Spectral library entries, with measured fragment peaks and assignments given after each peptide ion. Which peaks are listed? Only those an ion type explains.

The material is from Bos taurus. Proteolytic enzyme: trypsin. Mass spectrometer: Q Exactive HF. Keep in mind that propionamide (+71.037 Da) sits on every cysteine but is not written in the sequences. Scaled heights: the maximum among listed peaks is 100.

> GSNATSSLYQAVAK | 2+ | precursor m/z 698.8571
129.1021 [17] y1-H2O
130.0864 [11] y1-NH3
145.0609 [11] b2
147.1131 [26] y1
158.0921 [14] internal-NA-CO
173.0927 [7] internal-AT
186.0874 [22] internal-NA
200.1397 [9] y2-H2O
218.1498 [56] y2
241.0936 [14] b3-H2O
259.1038 [55] b3
292.1300 [9] internal-YQ
302.1461 [33] a4
312.1292 [9] b4-H2O
317.2181 [24] y3
330.1407 [41] b4
363.1656 [9] internal-YQA
388.2555 [34] y4
413.1791 [15] b5-H2O
414.1647 [13] b5-NH3
431.1870 [13] b5
500.2093 [9] b6-H2O
516.3145 [21] y5
560.8046 [10] y11-H2O^2+
679.3769 [57] y6
792.4590 [31] y7
879.4936 [57] y8
966.5231 [100] y9
1067.5709 [92] y10
1138.6096 [18] y11
Chance of being right: 99%